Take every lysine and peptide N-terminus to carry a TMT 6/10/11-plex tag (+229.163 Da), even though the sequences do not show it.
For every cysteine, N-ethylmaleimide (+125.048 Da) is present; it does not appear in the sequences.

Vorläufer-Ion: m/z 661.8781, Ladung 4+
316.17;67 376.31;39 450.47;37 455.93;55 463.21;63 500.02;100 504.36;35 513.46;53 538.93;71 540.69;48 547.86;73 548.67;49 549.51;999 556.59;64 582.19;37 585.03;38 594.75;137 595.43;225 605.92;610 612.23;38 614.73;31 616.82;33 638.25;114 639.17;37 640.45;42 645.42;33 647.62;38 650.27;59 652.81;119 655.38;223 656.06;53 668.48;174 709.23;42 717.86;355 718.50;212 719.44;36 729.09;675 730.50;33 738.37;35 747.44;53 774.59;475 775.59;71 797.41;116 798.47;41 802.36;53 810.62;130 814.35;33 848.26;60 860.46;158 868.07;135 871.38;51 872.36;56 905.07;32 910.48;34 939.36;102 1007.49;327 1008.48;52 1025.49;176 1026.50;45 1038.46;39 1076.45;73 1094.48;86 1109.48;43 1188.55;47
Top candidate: VYTGFLDYFVLPPKIEER
Confidence: 99%
Not ruled out: none
Molecular formula: C122[13C]8H196N24[15N]2O32; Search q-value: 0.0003; Protein's organism: Mus musculus; Observed mass: 2643.483 Da; Stretches of unproven order: V1-G4, P12-R18
Fragment matches: {"y7++": 549.51, "b8++": 594.75, "y8++": 605.92, "b4": 650.27, "y9++": 655.38, "b9++": 668.48, "b10++": 717.86, "y10++": 729.09, "b11++": 774.59, "b5": 797.41, "b5 M+1": 798.47, "y11++": 810.62, "y12++": 868.07, "b6": 910.48, "b7-H2O": 1007.49, "b7-H2O M+1": 1008.48, "b7": 1025.49, "b8": 1188.55}

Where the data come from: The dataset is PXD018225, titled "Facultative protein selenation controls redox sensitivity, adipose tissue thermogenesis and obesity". This sample is of Mus musculus origin. Proteins were digested with trypsin. Data were collected with CID fragmentation on LTQ Orbitrap Velos. Expect fragment mass errors of up to 0.5 m/z.